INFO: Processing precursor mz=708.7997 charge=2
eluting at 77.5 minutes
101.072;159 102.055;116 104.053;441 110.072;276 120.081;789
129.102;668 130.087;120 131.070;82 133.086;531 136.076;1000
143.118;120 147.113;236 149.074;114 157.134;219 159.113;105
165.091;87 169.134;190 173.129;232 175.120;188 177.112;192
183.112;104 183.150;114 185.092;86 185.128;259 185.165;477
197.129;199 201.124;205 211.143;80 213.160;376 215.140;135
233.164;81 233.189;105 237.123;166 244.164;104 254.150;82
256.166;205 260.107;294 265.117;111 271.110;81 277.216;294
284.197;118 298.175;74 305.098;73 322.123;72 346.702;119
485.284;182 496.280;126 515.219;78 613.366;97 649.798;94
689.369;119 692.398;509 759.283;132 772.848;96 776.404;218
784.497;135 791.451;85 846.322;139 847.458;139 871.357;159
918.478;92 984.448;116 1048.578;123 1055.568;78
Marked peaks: 101.07 = Q immonium | 104.05 = M immonium | 129.10 = y1-H2O | 130.09 = y1-NH3 | 136.08 = Y immonium | 147.11 = y1 | 305.10 = b2 | 871.36 = y7 | 984.45 = y8
Candidates:
1. [+42.0106]-MMQICDTYNQK	good
Chemical formula: C58H93N15O20S3
Calculated monoisotopic mass: 1415.5883 Da
Share of listed intensity explained: 24%
Bond coverage: 4 of 10
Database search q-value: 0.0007
Organism: Homo sapiens

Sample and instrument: The sample derives from Homo sapiens. GFP-Trap pull-down from transfected HEK293 lysates, on-bead trypsin/LysC digestion, C18 StageTip desalting; nanoLC (50 cm C18, 91 min gradient) on Q Exactive HF-X, data-dependent top-20 HCD, label-free quantification. Conditions of this sample: strain: HEK293; material: cell lysate; extract: GFP-Trap affinity pull-down. The protein sample was treated with trypsin for digestion. These are HCD spectra acquired on Q Exactive HF-X.